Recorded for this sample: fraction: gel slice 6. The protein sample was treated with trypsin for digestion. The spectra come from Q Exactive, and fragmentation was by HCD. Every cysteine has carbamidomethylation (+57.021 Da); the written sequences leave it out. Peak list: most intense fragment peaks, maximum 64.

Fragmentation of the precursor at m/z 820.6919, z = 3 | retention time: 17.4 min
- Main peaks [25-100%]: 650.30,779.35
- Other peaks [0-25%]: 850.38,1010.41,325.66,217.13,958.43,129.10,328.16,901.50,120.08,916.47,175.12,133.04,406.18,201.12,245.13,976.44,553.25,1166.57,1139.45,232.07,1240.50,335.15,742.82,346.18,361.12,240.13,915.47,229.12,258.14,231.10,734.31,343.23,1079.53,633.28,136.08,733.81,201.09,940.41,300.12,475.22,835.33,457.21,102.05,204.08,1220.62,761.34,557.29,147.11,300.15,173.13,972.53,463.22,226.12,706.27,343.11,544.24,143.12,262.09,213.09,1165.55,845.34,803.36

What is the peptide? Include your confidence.
LSGLGETCGTPFTECAEPFACR (very high)

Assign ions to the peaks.
102.05 -> immonium E | 120.08 -> immonium F | 133.04 -> immonium C(cam) | 173.13 -> a2 | 175.12 -> y1 | 201.09 -> int. AE | 201.12 -> b2 | 204.08 -> int. CA-CO | 213.09 -> int. ET-H2O | 217.13 -> int. PF-CO | 231.10 -> int. ET | 232.07 -> int. CA | 240.13 -> b3-H2O | 245.13 -> int. PF | 258.14 -> b3 | 262.09 -> int. TC | 300.15 -> int. LGE | 325.66 -> y5²⁺ | 328.16 -> int. TPF-H2O | 335.15 -> y2 | 343.11 -> int. ECA-H2O | 346.18 -> int. TPF | 361.12 -> int. ECA | 406.18 -> y3 | 553.25 -> y4 | 557.29 -> b6 | 633.28 -> y5-NH3 | 650.30 -> y5 | 733.81 -> y12-H2O²⁺ | 734.31 -> y12-NH3²⁺ | 742.82 -> y12²⁺ | 761.34 -> y6-H2O | 779.35 -> y6 | 850.38 -> y7 | 958.43 -> b10-H2O | 976.44 -> b10 | 1010.41 -> y8 | 1139.45 -> y9 | 1240.50 -> y10

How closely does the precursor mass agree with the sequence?
The error is -0.7 ppm, given a calculated m/z of 820.6925.

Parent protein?
Dd-gdcA protein (Dd-gdcA, Q8STF9, Dictyostelium discoideum), residues 71 to 92.

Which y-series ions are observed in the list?
y1, y2, y3, y4, y5, y6, y7, y8, y9, y10 and y12.

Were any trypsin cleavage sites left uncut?
Missed cleavages: none.